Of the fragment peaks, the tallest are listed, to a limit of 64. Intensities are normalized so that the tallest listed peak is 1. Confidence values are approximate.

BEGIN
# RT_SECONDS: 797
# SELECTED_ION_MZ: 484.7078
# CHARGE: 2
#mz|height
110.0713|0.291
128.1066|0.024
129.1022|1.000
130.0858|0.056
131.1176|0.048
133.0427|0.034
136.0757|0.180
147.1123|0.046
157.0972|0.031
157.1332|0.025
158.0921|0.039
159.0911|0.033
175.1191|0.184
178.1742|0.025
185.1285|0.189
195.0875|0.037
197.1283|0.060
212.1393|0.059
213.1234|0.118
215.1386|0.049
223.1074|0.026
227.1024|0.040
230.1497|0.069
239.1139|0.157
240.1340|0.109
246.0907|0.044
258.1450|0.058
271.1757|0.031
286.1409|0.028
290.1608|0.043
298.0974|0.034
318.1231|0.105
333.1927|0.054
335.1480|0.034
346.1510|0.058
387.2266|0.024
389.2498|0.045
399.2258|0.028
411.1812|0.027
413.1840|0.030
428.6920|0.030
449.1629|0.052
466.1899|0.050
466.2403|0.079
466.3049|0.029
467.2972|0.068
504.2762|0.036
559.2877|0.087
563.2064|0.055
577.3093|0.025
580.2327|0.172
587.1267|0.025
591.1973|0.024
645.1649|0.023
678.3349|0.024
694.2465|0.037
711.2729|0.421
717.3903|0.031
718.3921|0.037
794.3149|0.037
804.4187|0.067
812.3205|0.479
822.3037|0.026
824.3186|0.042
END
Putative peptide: [+57.0215]-VTMNMC[+57.0215]R
Match confidence: high, 85%
Not ruled out: none close
Chemical formula: C36H65N13O12S3
Precursor error: -2.8 ppm
Cleavages seen: 6 of 6
Organism: Bos taurus
Observed mass: 967.401 Da
Residues whose order the peaks leave open: none
Ion assignments: y1 (175.1191), y2 (335.1480), y3 (466.1899), y4 (580.2327), y5 (711.2729), y6 (812.3205), b1 (157.0972), b2 (258.1450), y1-NH3 (158.0921), y2-NH3 (318.1231), y3-NH3 (449.1629), y4-NH3 (563.2064), y5-NH3 (694.2465), b2-H2O (240.1340), a1 (129.1022), a2 (230.1497), int. MN (246.0907), Imm-C(cam) (133.0427)

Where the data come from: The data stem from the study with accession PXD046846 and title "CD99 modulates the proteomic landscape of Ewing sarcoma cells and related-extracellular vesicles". The sample under study is from Homo sapiens. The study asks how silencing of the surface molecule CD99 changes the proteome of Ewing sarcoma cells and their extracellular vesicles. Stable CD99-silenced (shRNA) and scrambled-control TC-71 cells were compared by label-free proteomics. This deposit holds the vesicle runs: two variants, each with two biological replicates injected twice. The sample was digested using trypsin. The instrument used was Q Exactive.